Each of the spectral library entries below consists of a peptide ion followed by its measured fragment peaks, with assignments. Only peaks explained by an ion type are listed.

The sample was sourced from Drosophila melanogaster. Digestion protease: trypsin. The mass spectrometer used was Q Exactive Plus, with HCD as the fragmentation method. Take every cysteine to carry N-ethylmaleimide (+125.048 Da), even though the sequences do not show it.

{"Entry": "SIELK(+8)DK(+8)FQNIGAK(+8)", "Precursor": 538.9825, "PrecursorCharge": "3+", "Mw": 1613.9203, "mass_to_charge": [120.0811,137.1166,155.1271,173.1287,201.1236,215.1393,226.1647,243.1341,283.1856,330.1658,396.2703,472.2759,509.9704,510.3089,518.7923,532.9772,577.8373,586.8467,621.3462,638.3705,643.3885,698.9047,707.9100,785.4399,921.5502,1036.5757], "i": [6,22,9,100,26,4,3,3,8,8,2,6,7,10,6,4,2,16,2,5,26,33,65,7,3,8], "ann": ["imm F","y1-H2O","y1","a2","b2","IE-CO internal","y2","IE internal","y3","b3","y4","y12^3+","y13^3+","y5","y9^2+","precursor-H2O^3+","y10-H2O^2+","y10^2+","y6-NH3","y6","y11^2+","y12-H2O^2+","y12^2+","y7","y8","y9"]}
Assignment confidence: near certain, 99%

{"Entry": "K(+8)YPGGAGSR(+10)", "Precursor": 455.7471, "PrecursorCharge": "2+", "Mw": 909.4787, "mass_to_charge": [70.0660,136.0760,185.1279,282.1699,283.1545,300.1803,306.1609,387.6926,514.2612,611.3147,774.3771], "i": [14,15,6,5,4,26,61,6,10,100,10], "ann": ["imm P","imm Y","y1","b2-H2O","b2-NH3","b2","y7^2+","y8^2+","y6","y7","y8"]}
Assignment confidence: very likely, 95%